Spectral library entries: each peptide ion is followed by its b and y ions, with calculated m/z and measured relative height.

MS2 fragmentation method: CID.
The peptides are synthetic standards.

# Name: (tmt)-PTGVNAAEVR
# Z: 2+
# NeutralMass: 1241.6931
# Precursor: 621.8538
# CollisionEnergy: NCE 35
175.119 = 10 <y1>, 274.187 = 540 <y2>, 403.230 = 10 <y3>, 428.271 = 50 <b2>, 474.267 = 20 <y4>,
485.292 = 70 <b3>, 545.304 = 40 <y5>, 584.361 = 100 <b4>, 659.347 = 70 <y6>, 698.403 = 130 <b5>,
758.416 = 40 <y7>, 769.441 = 130 <b6>, 815.437 = 120 <y8>, 840.478 = 200 <b7>, 916.485 = 70 <y9>,
969.520 = 1000 <b8>, 1068.589 = 150 <b9>
//

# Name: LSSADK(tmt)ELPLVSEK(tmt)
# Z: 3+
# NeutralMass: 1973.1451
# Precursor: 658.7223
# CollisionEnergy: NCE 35
288.155 = 50 <b3>, 346.213 = 10 <y4^2>, 359.193 = 50 <b4>, 376.276 = 340 <y1>, 402.755 = 20 <y5^2>,
416.242 = 30 <b6^2>, 451.281 = 460 <y6^2>, 474.219 = 60 <b5>, 480.764 = 100 <b7^2>, 505.318 = 260 <y2>,
507.823 = 80 <y7^2>, 537.306 = 440 <b8^2>, 572.345 = 50 <y8^2>, 585.832 = 190 <b9^2>, 592.350 = 760 <y3>,
642.374 = 490 <b10^2>, 691.419 = 590 <y4>, 735.424 = 160 <b12^2>, 750.974 = 80 <y9^2>, 799.946 = 100 <b13^2>,
804.503 = 80 <y5>, 808.487 = 50 <y10^2>, 831.477 = 40 <b6>, 844.006 = 110 <y11^2>, 887.522 = 30 <y12^2>,
901.556 = 1000 <y6>, 931.038 = 20 <y13^2>, 960.520 = 70 <b7>, 1014.640 = 20 <y7>, 1073.604 = 360 <b8>,
1143.682 = 30 <y8>
//

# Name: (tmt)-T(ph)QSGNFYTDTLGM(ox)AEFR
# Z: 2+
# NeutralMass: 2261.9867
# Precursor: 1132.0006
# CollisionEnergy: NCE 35
322.187 = 30 <y2>, 411.184 = 180 <b1>, 451.230 = 50 <y3>, 522.267 = 50 <y4>, 528.245 = 90 <y9^2>,
539.243 = 70 <b2>, 578.769 = 30 <y10^2>, 626.275 = 30 <b3>, 660.300 = 70 <y11^2>, 669.302 = 30 <y5>,
683.296 = 150 <b4>, 726.324 = 140 <y6>, 790.856 = 80 <y13^2>, 797.339 = 200 <b5>, 819.367 = 50 <y14^2>,
839.408 = 110 <y7>, 862.883 = 60 <y15^2>, 940.456 = 1000 <y8>, 944.408 = 380 <b6>, 1055.483 = 270 <y9>,
1107.471 = 280 <b7>, 1156.530 = 210 <y10>, 1208.519 = 60 <b8>, 1319.594 = 170 <y11>, 1323.546 = 890 <b9>,
1424.593 = 50 <b10>, 1466.662 = 160 <y12>, 1537.677 = 60 <b11>, 1580.705 = 70 <y13>, 1594.699 = 50 <b12>,
1637.726 = 150 <y14>, 1724.758 = 130 <y15>, 1741.734 = 30 <b13>, 1812.771 = 10 <b14>, 1852.817 = 210 <y16>,
1941.814 = 70 <b15>
//

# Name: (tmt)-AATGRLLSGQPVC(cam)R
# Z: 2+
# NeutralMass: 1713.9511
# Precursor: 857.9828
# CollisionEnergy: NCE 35
301.207 = 278 <b1>, 335.150 = 56 <y2>, 372.244 = 167 <b2>, 434.218 = 56 <y3>, 473.292 = 278 <b3>,
500.311 = 56 <b8^2>, 515.279 = 111 <y9^2>, 530.314 = 167 <b4>, 531.271 = 611 <y4>, 592.851 = 333 <b10^2>,
593.330 = 111 <y10^2>, 621.840 = 222 <y11^2>, 641.377 = 611 <b11^2>, 659.329 = 111 <y5>, 672.364 = 278 <y12^2>,
686.415 = 500 <b5>, 690.912 = 944 <b12^2>, 707.883 = 222 <y13^2>, 716.351 = 278 <y6>, 770.927 = 667 <b13^2>,
799.499 = 278 <b6>, 803.383 = 944 <y7>, 912.583 = 222 <b7>, 916.467 = 389 <y8>, 999.615 = 167 <b8>,
1029.551 = 667 <y9>, 1056.636 = 278 <b9>, 1184.695 = 1000 <b10>, 1185.652 = 611 <y10>, 1242.674 = 167 <y11>,
1281.748 = 56 <b11>, 1380.816 = 222 <b12>, 1540.847 = 444 <b13>
//

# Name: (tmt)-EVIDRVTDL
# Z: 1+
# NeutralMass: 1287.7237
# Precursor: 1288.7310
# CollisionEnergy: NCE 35
458.281 = 10 <b2>, 571.365 = 20 <b3>, 603.346 = 120 <y5>, 686.392 = 60 <b4>, 842.493 = 30 <b5>,
930.525 = 80 <y8>, 941.562 = 20 <b6>, 1042.609 = 20 <b7>, 1157.636 = 1000 <b8>
//

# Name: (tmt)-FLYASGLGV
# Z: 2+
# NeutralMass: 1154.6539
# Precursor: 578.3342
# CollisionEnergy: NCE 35
175.108 = 103 <y2>, 288.192 = 69 <y3>, 345.213 = 138 <y4>, 377.239 = 69 <b1>, 432.245 = 345 <y5>,
490.323 = 172 <b2>, 503.282 = 138 <y6>, 653.386 = 172 <b3>, 666.346 = 69 <y7>, 724.423 = 448 <b4>,
811.455 = 207 <b5>, 868.477 = 1000 <b6>, 981.561 = 586 <b7>, 1038.582 = 138 <b8>
//

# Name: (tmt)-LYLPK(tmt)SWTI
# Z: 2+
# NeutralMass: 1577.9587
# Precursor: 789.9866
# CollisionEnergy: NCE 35
233.150 = 10 <y2>, 343.254 = 320 <b1>, 419.229 = 10 <y3>, 432.263 = 10 <y5^2>, 506.261 = 520 <y4>,
537.360 = 210 <b5^2>, 580.876 = 220 <b6^2>, 619.402 = 580 <b3>, 673.915 = 560 <b7^2>, 716.454 = 70 <b4>,
724.439 = 560 <b8^2>, 863.519 = 50 <y5>, 960.572 = 1000 <y6>, 1073.656 = 260 <y7>, 1160.744 = 10 <b6>,
1236.719 = 320 <y8>
//

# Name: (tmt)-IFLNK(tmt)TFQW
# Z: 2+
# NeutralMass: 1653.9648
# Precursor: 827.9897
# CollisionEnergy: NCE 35
333.156 = 10 <y2>, 343.254 = 210 <b1>, 490.323 = 180 <b2>, 537.857 = 120 <b5^2>, 588.381 = 280 <b6^2>,
603.407 = 120 <b3>, 661.915 = 300 <b7^2>, 717.450 = 130 <b4>, 725.945 = 1000 <b8^2>, 938.530 = 100 <y5>,
1052.573 = 210 <y6>, 1074.708 = 60 <b5>, 1165.657 = 170 <y7>, 1175.755 = 50 <b6>, 1312.725 = 370 <y8>,
1322.824 = 60 <b7>
//

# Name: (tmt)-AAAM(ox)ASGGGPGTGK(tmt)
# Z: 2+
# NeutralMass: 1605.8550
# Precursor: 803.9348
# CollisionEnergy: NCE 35
301.207 = 400 <b1>, 372.244 = 600 <b2>, 376.276 = 400 <y1>, 433.297 = 800 <y2>, 443.282 = 800 <b3>,
534.345 = 200 <y3>, 590.317 = 400 <b4>, 591.366 = 200 <y4>, 661.354 = 600 <b5>, 688.419 = 1000 <y5>,
745.441 = 1000 <y6>, 748.386 = 600 <b6>, 859.484 = 1000 <y8>, 862.429 = 200 <b8>, 919.451 = 600 <b9>,
946.516 = 1000 <y9>, 1017.553 = 800 <y10>, 1164.588 = 400 <y11>, 1174.572 = 200 <b12>, 1235.625 = 200 <y12>,
1306.662 = 200 <y13>
//

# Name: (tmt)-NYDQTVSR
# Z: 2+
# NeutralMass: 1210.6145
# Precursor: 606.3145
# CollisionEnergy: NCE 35
344.213 = 100 <b1>, 507.276 = 150 <b2>, 590.326 = 1000 <y5>, 622.303 = 900 <b3>, 705.353 = 50 <y6>,
750.362 = 100 <b4>, 851.410 = 150 <b5>, 868.416 = 100 <y7>, 950.478 = 150 <b6>, 1037.510 = 100 <b7>
//

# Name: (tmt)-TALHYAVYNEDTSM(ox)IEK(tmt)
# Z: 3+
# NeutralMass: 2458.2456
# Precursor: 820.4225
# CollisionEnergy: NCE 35
326.703 = 160 <b4^2>, 331.218 = 40 <b1>, 376.276 = 500 <y1>, 383.223 = 30 <y4^2>, 402.255 = 80 <b2>,
408.234 = 200 <b5^2>, 426.739 = 50 <y5^2>, 443.753 = 570 <b6^2>, 477.262 = 20 <y6^2>, 493.287 = 790 <b7^2>,
505.318 = 830 <y2>, 515.339 = 230 <b3>, 534.776 = 30 <y7^2>, 574.819 = 190 <b8^2>, 599.297 = 20 <y8^2>,
618.402 = 550 <y3>, 631.840 = 490 <b9^2>, 652.398 = 290 <b4>, 656.319 = 80 <y9^2>, 696.361 = 660 <b10^2>,
737.850 = 130 <y10^2>, 753.875 = 850 <b11^2>, 765.438 = 400 <y4>, 787.385 = 310 <y11^2>, 804.399 = 500 <b12^2>,
847.915 = 160 <b13^2>, 852.470 = 390 <y5>, 886.498 = 170 <b6>, 904.435 = 100 <y13^2>, 921.432 = 520 <b14^2>,
953.518 = 300 <y6>, 972.964 = 60 <y14^2>, 977.975 = 1000 <b15^2>, 985.567 = 290 <b7>, 1029.506 = 50 <y15^2>,
1042.496 = 730 <b16^2>, 1068.544 = 240 <y7>, 1148.630 = 90 <b8>, 1197.587 = 170 <y8>, 1262.673 = 20 <b9>,
1311.630 = 180 <y9>, 1391.716 = 40 <b10>, 1474.693 = 110 <y10>, 1506.743 = 20 <b11>, 1573.762 = 50 <y11>,
1644.799 = 20 <y12>
//

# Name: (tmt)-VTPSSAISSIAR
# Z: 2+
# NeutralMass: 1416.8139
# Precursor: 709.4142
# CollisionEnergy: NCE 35
329.239 = 450 <b1>, 359.240 = 30 <y3>, 402.732 = 60 <y8^2>, 430.286 = 370 <b2>, 446.272 = 30 <y4>,
494.775 = 10 <y10^2>, 533.304 = 60 <y5>, 545.299 = 30 <y11^2>, 614.371 = 40 <b4>, 646.388 = 60 <y6>,
701.403 = 50 <b5>, 717.425 = 40 <y7>, 772.440 = 290 <b6>, 804.457 = 60 <y8>, 885.524 = 140 <b7>,
891.489 = 70 <y9>, 972.556 = 70 <b8>, 988.542 = 1000 <y10>, 1059.588 = 80 <b9>, 1089.590 = 770 <y11>,
1172.672 = 40 <b10>, 1243.710 = 130 <b11>
//

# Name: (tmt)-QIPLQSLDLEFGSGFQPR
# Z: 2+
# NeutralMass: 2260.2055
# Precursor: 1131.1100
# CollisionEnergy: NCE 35
358.229 = 360 <b1>, 400.230 = 12 <y3>, 471.313 = 651 <b2>, 512.746 = 12 <y9^2>, 568.366 = 12 <b3>,
604.320 = 47 <y5>, 681.450 = 81 <b4>, 683.344 = 12 <y12^2>, 691.352 = 12 <y6>, 726.859 = 12 <y13^2>,
748.374 = 93 <y7>, 809.508 = 186 <b5>, 895.442 = 314 <y8>, 896.540 = 233 <b6>, 952.499 = 47 <y17^2>,
1009.624 = 70 <b7>, 1024.485 = 140 <y9>, 1124.651 = 23 <b8>, 1137.569 = 314 <y10>, 1237.735 = 93 <b9>,
1252.596 = 128 <y11>, 1365.680 = 81 <y12>, 1366.778 = 209 <b10>, 1452.712 = 198 <y13>, 1513.846 = 70 <b11>,
1580.770 = 58 <y14>, 1657.900 = 12 <b13>, 1693.854 = 23 <y15>, 1790.907 = 1000 <y16>, 1861.990 = 23 <b15>,
1903.991 = 140 <y17>, 1990.048 = 47 <b16>
//